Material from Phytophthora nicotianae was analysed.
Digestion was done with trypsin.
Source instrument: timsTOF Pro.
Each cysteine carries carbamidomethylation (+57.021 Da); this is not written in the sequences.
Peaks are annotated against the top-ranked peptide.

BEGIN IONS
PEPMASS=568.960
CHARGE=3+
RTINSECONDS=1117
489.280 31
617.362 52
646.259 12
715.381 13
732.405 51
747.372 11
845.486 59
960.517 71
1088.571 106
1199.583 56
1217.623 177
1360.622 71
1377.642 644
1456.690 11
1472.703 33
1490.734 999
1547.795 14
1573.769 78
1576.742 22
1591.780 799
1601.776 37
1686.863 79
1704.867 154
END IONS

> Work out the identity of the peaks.
489.280: y4
715.381: y6-NH3
732.405: y6
845.486: y7
960.517: y8
1088.571: y9
1199.583: b10-NH3
1217.623: y10
1360.622: y11-NH3
1377.642: y11
1472.703: y12-H2O
1490.734: y12
1573.769: y13-H2O
1591.780: y13
1704.867: p

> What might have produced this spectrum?
ITLCEQDLDKNTVR (confidence 99%)

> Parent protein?
Uncharacterized protein (L914_16212, W2MLH1), residues 114 to 127 (shared; other genes: 3).